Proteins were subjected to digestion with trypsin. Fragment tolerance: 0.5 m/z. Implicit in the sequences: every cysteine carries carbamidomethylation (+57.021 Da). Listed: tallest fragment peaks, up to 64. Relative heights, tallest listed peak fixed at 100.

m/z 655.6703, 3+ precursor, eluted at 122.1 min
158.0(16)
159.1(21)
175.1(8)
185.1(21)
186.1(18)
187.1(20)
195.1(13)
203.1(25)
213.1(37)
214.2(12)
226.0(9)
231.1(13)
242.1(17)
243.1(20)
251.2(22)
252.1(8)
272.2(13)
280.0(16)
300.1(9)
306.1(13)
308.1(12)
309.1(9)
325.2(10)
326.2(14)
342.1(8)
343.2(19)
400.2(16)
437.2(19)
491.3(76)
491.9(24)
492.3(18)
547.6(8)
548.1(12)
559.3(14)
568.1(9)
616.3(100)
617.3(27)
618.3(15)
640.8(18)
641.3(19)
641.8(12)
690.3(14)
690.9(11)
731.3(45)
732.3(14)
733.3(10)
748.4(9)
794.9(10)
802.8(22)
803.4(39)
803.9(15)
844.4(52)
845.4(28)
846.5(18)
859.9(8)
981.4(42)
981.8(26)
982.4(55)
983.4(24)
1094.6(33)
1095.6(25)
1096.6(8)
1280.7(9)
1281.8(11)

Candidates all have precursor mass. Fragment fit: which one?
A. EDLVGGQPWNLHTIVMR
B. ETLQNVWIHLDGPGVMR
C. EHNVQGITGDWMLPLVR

B

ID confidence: 99%
What each peak is:
  175.1 y1
  306.1 y2
  559.3 y5
  616.3 y6
  731.3 y7
  844.4 y8
  981.4 y9
  491.3 y9++
  1094.6 y10
  548.1 y10++
  1280.7 y11
  641.3 y11++
  690.3 y12++
  231.1 b2
  213.1 b2-H2O
  326.2 b3-H2O
  203.1 a2 or y3++
  159.1 immonium W
  617.3 y6 M+1
  732.3 y7 M+1
  845.4 y8 M+1
  1095.6 y10 M+1